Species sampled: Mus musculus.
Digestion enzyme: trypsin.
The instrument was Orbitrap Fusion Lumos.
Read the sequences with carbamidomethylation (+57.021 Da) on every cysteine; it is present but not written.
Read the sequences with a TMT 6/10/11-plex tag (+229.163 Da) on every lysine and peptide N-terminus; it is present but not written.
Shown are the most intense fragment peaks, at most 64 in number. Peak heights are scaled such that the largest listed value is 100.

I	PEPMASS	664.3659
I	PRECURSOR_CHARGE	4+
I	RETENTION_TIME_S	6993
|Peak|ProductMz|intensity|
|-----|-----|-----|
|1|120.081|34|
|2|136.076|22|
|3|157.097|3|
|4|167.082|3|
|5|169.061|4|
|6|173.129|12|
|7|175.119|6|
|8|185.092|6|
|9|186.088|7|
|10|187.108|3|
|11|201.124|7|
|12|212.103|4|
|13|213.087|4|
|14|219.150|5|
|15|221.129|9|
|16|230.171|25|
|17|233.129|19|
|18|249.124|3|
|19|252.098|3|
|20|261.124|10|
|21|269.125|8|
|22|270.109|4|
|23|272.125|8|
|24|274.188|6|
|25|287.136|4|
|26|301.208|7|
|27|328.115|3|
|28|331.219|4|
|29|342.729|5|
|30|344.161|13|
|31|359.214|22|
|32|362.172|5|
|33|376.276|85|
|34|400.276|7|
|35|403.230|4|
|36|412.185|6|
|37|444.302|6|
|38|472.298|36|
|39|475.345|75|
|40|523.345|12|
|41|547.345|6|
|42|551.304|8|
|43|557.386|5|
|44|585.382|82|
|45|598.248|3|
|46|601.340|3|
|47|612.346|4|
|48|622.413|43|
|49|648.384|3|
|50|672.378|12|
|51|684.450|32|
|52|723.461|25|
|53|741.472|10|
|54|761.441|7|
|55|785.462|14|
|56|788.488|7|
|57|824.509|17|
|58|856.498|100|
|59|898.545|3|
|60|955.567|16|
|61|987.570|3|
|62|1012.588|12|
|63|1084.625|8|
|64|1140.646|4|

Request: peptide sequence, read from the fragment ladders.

The precursor sits at m/z 664.3659 with charge 4+, so the neutral mass is 2653.434 Da.

y series, read from the C-terminus, starting from water plus a proton (19.018):
y1 376.276: +357.258 = K(+229.16)
y2 475.345: +99.069 = V
y3 622.413: +147.068 = F
y4 723.461: +101.048 = T
y5 824.509: +101.048 = T
y6 987.570: +163.061 = Y
y7 1084.625: +97.055 = P
Last y ion to MH+: 1569.82 = an open gap

b-ion ladder, read starting at the N-terminus, from a single proton (1.007):
b1 359.214: +358.207 = E with the terminal +229.16
b2 472.298: +113.084 = L/I
b3 585.382: +113.084 = L/I
b4 684.450: +99.068 = V
b5 741.472: +57.022 = G
b6 856.498: +115.026 = D
b7 955.567: +99.069 = V
b8 1012.588: +57.021 = G
b9 1140.646: +128.058 = Q

Across the two ladders, b 1140.646 to the complement of y 1084.625: 430.18 = an open gap

Result: ELLVGDVGQ<gap 430.18>PYTTFVK, incomplete where a mass is shown. I and L are not distinguished.

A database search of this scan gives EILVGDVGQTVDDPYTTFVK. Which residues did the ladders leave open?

430.18 = TVDD (calculated 430.170)
Whole peptide: calculated 2653.426 Da, measured 2653.434.

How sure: 99%
Ion assignments:
  120.081 imm(F)
  136.076 imm(Y)
  157.097 VG internal
  173.129 TV-CO internal
  185.092 DP-CO internal
  186.088 GQ internal
  201.124 TV internal
  213.087 DP internal
  221.129 TF-CO internal
  230.171 intact tag
  233.129 PY-CO internal
  249.124 TF internal
  261.124 PY internal
  269.125 GQT-H2O internal
  272.125 VGD internal
  287.136 GQT internal
  328.115 DDP internal
  331.219 a1
  344.161 PYT-H2O internal
  359.214 b1
  362.172 PYT internal
  376.276 y1
  444.302 a2
  472.298 b2
  475.345 y2
  557.386 a3
  585.382 b3
  622.413 y3
  684.450 b4
  723.461 y4
  741.472 b5
  824.509 y5
  856.498 b6
  955.567 b7
  987.570 y6
  1012.588 b8
  1084.625 y7
  1140.646 b9
Likely co-fragmented peptide: EELALLDGSNVVFK, 3+, precursor 664.72. Ions: y2 523.345, b3 601.340, b4 672.378, b5 785.462, b6 898.545